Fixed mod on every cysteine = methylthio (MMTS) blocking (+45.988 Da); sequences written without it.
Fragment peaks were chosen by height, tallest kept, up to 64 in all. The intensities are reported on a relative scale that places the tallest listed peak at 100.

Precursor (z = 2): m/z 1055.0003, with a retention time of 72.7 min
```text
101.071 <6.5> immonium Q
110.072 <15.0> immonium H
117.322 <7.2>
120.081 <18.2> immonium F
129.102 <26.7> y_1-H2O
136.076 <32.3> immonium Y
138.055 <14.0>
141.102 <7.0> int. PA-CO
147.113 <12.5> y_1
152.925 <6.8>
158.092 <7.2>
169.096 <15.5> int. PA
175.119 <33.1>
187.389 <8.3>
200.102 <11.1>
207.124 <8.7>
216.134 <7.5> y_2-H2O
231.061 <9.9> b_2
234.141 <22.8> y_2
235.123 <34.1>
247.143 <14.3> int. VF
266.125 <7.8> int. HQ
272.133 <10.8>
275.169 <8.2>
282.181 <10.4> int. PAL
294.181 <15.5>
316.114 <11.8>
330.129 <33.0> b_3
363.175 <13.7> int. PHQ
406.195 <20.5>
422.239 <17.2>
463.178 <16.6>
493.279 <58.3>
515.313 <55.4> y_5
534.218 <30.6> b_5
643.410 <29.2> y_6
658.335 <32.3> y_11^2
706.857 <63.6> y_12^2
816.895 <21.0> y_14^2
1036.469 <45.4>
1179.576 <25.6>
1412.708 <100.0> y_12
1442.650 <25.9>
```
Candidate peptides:
- DDVFGYPHQYEDKPALSK [99%]
Modifications: none
Molecular formula: C96H137N23O31
Precursor error: +0.5 ppm
Intensity explained: 60%
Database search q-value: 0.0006
Measured neutral mass: 2107.986 Da

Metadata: The analysed material came from Gallus gallus. The sample: strain: specific-pathogen-free White Leghorn; material: spleen; time: 4 days post-infection. Proteins were digested with trypsin. Data were collected on Q Exactive.